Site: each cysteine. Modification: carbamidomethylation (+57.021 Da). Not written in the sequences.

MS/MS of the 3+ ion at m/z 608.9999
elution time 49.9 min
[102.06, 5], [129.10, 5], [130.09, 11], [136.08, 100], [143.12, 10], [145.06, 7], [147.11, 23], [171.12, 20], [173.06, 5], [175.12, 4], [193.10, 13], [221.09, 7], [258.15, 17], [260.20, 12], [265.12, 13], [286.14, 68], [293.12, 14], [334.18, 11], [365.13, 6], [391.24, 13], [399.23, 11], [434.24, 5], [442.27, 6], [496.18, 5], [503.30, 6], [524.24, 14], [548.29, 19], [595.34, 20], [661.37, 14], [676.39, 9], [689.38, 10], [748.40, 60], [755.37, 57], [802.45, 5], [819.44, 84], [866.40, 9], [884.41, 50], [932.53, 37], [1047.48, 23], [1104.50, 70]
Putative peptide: SGESIPTHTLIWTAGVR - probable
Modified residues: none
Monoisotopic mass: 1823.9530 Da
Intensity explained: 5%
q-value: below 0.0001
Residues the ladder does not order: S1-G2, E3-I5, P6-I11, T13-V16
Assignments:
- 102.06: imm E
- 145.06: b2
- 175.12: y1
- 503.30: y5
- 676.39: y12++
- 689.38: y6
Probable co-eluting peptide: LGYECGFMIK, 2+, precursor 609.30. Ions: y1 147.11, b2 171.12, y2 260.20, b3 334.18, y3 391.24, y5 595.34, y6 755.37, y7 884.41, y8 1047.48, y9 1104.50

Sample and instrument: Conditions of this sample: material: bacterial cells; medium: meat simulation medium; time: exponential growth phase. Digestion protease: trypsin. Note that the data were acquired on Q Exactive HF-X with HCD fragmentation.